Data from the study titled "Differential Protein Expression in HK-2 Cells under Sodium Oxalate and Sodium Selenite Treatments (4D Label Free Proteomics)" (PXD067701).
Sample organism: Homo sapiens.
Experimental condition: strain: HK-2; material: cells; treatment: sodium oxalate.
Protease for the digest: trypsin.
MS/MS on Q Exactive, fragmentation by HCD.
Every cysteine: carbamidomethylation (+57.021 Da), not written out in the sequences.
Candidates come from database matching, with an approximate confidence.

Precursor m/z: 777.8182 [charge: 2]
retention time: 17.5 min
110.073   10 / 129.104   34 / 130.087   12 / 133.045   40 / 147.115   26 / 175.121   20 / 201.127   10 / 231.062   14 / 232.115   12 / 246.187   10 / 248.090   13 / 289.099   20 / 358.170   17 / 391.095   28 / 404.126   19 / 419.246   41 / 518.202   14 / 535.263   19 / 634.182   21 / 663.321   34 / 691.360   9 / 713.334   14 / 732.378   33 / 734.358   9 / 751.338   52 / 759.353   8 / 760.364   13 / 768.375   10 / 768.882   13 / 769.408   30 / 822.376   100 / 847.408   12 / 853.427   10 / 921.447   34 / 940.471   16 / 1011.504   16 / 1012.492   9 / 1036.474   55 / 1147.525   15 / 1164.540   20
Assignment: DDCQDVASECEVK
Confidence: almost certain, 99%
Modifications: only the fixed ones | Elemental formula: C59H95N17O28S2 | Precursor error: +15.7 ppm | Matched intensity: 58% | Backbone bonds with an ion: 9 of 12 | From protein: Thioredoxin (TXN, P10599) | Protein positions: 60-72 | Species: Homo sapiens | Measured neutral mass: 1553.622 Da | Residues whose order the peaks leave open: S8-E9, C10-E11
Fragment ions:
129.104: y1-H2O
130.087: y1-NH3
133.045: C(cam) immonium
147.115: y1
231.062: b2
246.187: y2
289.099: int CQ
391.095: b3
404.126: int DCQ
535.263: y4
634.182: b5
751.338: y6
822.376: y7
921.447: y8
1036.474: y9
1147.525: y10-NH3
1164.540: y10